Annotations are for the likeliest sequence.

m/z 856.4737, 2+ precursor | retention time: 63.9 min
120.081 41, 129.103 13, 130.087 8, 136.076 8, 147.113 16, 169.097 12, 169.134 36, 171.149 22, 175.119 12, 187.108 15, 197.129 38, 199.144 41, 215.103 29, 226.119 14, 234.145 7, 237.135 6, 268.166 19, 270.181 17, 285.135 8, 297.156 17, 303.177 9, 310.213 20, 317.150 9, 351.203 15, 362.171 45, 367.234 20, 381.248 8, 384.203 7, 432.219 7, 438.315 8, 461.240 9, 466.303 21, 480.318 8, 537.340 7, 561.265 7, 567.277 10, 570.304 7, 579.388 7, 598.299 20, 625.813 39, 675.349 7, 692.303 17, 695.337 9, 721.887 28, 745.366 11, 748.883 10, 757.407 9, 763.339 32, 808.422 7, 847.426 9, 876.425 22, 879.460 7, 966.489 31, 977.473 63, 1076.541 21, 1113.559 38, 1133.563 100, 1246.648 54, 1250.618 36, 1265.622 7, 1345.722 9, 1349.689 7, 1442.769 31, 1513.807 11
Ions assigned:
1133.563	y10
977.473	y8
1246.648	y11
199.144	b2
197.129	internal PV
169.134	internal PV-CO
763.339	y6
1442.769	y13
721.887	y13++
876.425	y7
171.149	a2
1076.541	y9
466.303	b5
367.234	b4
310.213	internal PVL
268.166	internal VAP
692.303	y5
270.181	b3
175.119	y1
169.097	internal AP
1513.807	y14
1345.722	y12
303.177	y2
757.407	y14++
438.315	a5
381.248	internal APVL
561.265	y4
579.388	b6
432.219	y3
Best candidate: VVAPVLGVTLAMEEQR - 0.99
Modified residues: none | Theoretical neutral mass: 1710.9338 Da | Error: -0.6 ppm | Bonds covered: 14 of 15 | Protein's organism: Photorhabdus laumondii | Order not shown by the fragments: none

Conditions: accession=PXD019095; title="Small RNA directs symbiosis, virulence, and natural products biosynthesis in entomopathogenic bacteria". This one is from Photorhabdus laumondii. The peptides come from proteins digested with trypsin. Instrument = Q Exactive.